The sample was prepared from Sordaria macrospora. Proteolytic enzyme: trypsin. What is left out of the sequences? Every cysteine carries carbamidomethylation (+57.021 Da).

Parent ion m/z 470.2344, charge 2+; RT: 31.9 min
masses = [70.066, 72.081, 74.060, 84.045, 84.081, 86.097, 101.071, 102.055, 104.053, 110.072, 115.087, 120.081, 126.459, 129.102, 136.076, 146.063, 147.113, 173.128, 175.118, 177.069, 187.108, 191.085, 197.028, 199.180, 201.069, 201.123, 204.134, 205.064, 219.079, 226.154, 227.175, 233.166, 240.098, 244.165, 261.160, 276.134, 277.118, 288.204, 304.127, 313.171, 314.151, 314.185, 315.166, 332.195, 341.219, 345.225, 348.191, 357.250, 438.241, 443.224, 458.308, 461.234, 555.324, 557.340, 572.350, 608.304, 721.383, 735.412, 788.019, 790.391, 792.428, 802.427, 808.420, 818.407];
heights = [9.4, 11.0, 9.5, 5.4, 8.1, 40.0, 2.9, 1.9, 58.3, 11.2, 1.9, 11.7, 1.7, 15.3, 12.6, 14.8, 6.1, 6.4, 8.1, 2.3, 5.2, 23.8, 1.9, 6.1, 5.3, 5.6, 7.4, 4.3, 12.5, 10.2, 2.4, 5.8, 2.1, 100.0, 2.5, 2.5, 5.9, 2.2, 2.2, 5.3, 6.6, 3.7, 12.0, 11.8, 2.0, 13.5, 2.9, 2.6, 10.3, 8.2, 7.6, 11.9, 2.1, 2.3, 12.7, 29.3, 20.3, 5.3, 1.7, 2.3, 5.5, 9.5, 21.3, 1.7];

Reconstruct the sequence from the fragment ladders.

The neutral mass of the precursor (m/z 470.2344, 2+) is 938.454 Da.

y-ion ladder, read starting at the C-terminus, from H2O plus a proton (19.018):
y1 147.113: +128.095 = K
y2 204.134: +57.021 = G
y3 332.195: +128.061 = Q
y4 461.234: +129.039 = E
y5 608.304: +147.070 = F
y6 721.383: +113.079 = L/I
y7 808.420: +87.037 = S
Gap from the last y ion to MH+: 131.04 = M

Sequence matched: MSLFEQGK (theoretical mass 938.453 Da). These steps cannot tell L from I.

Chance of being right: 99%
Ions assigned: [(84.045, "immonium E-H2O"), (84.081, "immonium K-NH3"), (86.097, "immonium L/I"), (101.071, "immonium Q"), (102.055, "immonium E"), (104.053, "immonium M"), (120.081, "immonium F"), (129.102, "y1-H2O"), (147.113, "y1"), (173.128, "internal-SL-CO"), (187.108, "y2-NH3"), (191.085, "a2"), (201.069, "b2-H2O"), (201.123, "internal-SL"), (204.134, "y2"), (219.079, "b2"), (233.166, "internal-LF-CO"), (261.160, "internal-LF"), (277.118, "internal-FE"), (314.151, "b3-H2O"), (314.185, "y3-H2O"), (315.166, "y3-NH3"), (332.195, "y3"), (348.191, "internal-SLF"), (443.224, "y4-H2O"), (461.234, "y4"), (608.304, "y5"), (721.383, "y6"), (808.420, "y7")]